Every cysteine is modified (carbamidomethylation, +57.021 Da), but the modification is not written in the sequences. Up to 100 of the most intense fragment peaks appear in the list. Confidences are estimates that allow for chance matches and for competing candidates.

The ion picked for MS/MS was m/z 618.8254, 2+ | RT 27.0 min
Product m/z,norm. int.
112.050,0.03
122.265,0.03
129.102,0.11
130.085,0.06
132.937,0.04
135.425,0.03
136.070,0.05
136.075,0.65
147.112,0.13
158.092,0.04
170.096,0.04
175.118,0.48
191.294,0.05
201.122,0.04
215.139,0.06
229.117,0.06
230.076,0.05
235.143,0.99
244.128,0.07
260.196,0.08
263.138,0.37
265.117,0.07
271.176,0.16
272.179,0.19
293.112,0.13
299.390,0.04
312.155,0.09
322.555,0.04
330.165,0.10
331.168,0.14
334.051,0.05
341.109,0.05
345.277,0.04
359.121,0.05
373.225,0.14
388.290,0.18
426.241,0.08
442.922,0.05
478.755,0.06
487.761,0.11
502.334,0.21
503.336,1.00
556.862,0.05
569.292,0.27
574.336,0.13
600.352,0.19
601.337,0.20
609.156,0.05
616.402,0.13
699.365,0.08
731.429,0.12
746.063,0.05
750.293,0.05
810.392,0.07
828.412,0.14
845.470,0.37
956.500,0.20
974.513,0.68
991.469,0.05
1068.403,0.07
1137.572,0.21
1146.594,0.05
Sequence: VYENDIDKLK - confident, 99%
Modifications: none
Molecular formula: C55H89N13O19
Theoretical neutral mass: 1235.6398 Da
Intensity explained: 55%
Bond coverage: 8 of 9
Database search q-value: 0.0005
Source protein: Efflux transporter, RND family, MFP subunit (Fjoh_4463, A5FBF0)
Residues: 245-254
Protein's organism: Flavobacterium johnsoniae
Measured neutral mass: 1235.636 Da
Stretches of unproven order: I6-D7
Peaks accounted for: 235.14 is a2, 974.51 is y8, 136.08 is imm. Y, 263.14 is b2, 845.47 is y7, 569.29 is y9++, 1137.57 is y9, 956.50 is y8-H2O, 388.29 is y3, 616.40 is y5, 293.11 is YE internal, 147.11 is y1, 731.43 is y6, 487.76 is y8++, 129.10 is y1-H2O, 260.20 is y2, 244.13 is DK internal, 265.12 is YE-CO internal, 478.76 is y8-H2O++, 130.09 is y1-NH3, 229.12 is DI internal, 230.08 is ND internal, 341.11 is END-H2O internal, 359.12 is END internal, 201.12 is DI-CO internal

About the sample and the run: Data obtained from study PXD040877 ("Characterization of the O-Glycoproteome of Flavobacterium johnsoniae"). Sample origin: Flavobacterium johnsoniae UW101. The sample: strain: UW101; extract: SDS-PAGE gel bands, trypsin digest. The proteins underwent trypsin digestion. The measurements were made on Orbitrap Fusion Lumos.